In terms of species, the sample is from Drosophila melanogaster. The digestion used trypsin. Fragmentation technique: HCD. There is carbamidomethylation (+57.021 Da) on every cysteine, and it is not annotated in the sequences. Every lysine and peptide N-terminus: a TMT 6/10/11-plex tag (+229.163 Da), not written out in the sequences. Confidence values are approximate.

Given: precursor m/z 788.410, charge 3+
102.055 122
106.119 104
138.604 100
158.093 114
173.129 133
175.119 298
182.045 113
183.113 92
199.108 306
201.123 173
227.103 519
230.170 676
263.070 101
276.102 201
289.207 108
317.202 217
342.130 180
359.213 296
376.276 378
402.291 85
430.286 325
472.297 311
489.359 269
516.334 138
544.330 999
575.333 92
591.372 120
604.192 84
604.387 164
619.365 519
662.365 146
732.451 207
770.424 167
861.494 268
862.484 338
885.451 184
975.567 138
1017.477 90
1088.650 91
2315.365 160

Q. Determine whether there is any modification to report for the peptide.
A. Yes, namely oxidation on M7.

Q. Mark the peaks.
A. 175.12 is y1 +R | 575.33 is y5 | 662.37 is y6 +S | 862.48 is y8 +SI | 975.57 is y9 +I | 1088.65 is y10 +L | 317.20 is b1 +S | 430.29 is b2 +L | 544.33 is b3 +N | 770.42 is b5 +PE | 885.45 is b6 +D | 158.09 is y1-NH3 | 289.21 is a1 | 402.29 is a2 | 516.33 is a3 | 276.10 is int SGM | 342.13 is int PED | 604.19 is int PEDM(ox)D | 102.06 is imm(E) | 230.17 is intact tag

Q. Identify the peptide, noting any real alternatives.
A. SLNPEDM(ox)DQLISISGMVIR, secure

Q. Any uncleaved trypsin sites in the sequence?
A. No missed sites.